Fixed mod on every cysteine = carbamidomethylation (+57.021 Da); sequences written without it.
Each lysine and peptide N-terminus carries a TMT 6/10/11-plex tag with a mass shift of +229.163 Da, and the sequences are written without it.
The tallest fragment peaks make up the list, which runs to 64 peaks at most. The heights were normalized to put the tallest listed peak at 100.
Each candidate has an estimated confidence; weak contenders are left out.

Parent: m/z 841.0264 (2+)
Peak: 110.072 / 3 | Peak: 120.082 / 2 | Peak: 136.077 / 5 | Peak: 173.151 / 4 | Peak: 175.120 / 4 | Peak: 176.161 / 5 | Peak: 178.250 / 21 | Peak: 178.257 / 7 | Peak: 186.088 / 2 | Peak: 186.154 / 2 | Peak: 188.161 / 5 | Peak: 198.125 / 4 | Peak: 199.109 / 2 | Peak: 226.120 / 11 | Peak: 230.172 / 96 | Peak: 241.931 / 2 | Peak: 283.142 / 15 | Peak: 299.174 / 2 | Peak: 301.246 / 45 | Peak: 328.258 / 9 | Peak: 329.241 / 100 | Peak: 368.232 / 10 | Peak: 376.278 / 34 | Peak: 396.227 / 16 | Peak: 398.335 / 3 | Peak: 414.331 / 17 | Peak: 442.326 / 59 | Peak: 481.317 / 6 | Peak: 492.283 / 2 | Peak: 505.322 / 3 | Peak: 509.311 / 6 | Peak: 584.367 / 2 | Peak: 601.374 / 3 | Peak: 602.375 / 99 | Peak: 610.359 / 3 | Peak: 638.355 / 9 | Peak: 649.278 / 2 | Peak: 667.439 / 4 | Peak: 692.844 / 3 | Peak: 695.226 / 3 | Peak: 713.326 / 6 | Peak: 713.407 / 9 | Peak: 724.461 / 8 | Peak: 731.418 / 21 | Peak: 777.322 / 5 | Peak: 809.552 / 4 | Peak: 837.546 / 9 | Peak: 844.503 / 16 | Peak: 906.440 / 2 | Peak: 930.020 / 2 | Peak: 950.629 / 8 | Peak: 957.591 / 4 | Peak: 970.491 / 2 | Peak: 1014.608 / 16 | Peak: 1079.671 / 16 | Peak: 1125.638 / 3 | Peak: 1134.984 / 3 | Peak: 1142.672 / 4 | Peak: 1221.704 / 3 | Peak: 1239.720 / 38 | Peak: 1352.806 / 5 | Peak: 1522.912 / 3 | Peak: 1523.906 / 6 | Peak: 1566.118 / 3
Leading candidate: VIPQGLLEPEK, probability 99%
Mods: only the fixed ones
Elemental formula: C72[13C]8H135N15[15N]2O21
Calculated mass: 1680.0228 Da
Mass error: +9.2 ppm
Share of listed intensity explained: 83%
Bonds covered: 10 of 10
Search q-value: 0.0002
Protein match: Carboxyl-terminal protease (Dhaf_4427, B8FVN0)
Residues the ladder does not order: none
Peak assignments: b1 (329.241) | y3 (602.375) | tag ion (230.172) | b2 (442.326) | a1 (301.246) | y9 (1239.720) | y1 (376.278) | y4 (731.418) | a2 (414.331) | y5 (844.503) | b8 (1079.671) | internal-IPQG (396.227) | y7 (1014.608) | internal-PQG (283.142) | internal-PQ (226.120) | y4-H2O (713.407) | internal-PQGLLE (638.355) | b6 (837.546) | b5 (724.461) | b7 (950.629) | internal-PQGLL (509.311) | y10 (1352.806) | b4 (667.439) | a6 (809.552) | internal-PQ-CO (198.125) | y6 (957.591) | y8 (1142.672) | y9-H2O (1221.704) | y8-NH3 (1125.638) | y2 (505.322) | internal-QGL (299.174) | internal-QG (186.088) | y3-H2O (584.367)

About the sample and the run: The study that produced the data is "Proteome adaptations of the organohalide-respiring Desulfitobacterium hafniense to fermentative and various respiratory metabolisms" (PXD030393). Organism of origin: Desulfitobacterium hafniense DCB-2. Conditions of this sample: strain: DCB-2; material: cells; extract: OFF-Gel peptide fraction; fraction: 02. Proteins were cut into peptides with trypsin. MS2 spectra: HCD, acquired on Orbitrap Fusion Lumos.